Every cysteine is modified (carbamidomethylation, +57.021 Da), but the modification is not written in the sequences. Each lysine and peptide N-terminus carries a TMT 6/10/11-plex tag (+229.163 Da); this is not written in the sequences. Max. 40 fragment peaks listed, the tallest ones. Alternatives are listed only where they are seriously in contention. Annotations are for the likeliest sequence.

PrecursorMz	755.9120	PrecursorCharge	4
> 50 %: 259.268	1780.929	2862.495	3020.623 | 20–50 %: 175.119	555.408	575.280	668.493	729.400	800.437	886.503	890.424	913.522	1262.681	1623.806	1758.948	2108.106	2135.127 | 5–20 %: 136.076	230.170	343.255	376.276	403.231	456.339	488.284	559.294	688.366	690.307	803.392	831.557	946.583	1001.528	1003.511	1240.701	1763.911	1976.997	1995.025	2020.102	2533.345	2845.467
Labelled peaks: {"3020.623": "precursor", "800.437": "b6", "2135.127": "b16", "1758.948": "y14", "1262.681": "b10", "729.400": "b5", "175.119": "y1", "2108.106": "y17", "913.522": "b7", "886.503": "y8", "2020.102": "b15", "559.294": "b3", "230.170": "whole tag", "1001.528": "y9", "2533.345": "b20", "1995.025": "y16", "688.366": "y6", "488.284": "y4"}
Best hit: AEELGAIIVDPSKTDDVVAEIAER, carrying a sodium ion in place of a proton (+21.982 Da) at an undetermined site
Conf.: low, 40%
Close rivals: none in contention
Measured neutral mass: 3019.619 Da

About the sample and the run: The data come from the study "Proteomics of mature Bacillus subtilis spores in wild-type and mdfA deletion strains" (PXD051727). Organism(s): Bacillus subtilis PY79. Experimental condition: strain: PY79; material: mature spores; extract: high pH reversed-phase peptide fraction; fraction: 2. Digestion: trypsin. The data come from Orbitrap Fusion.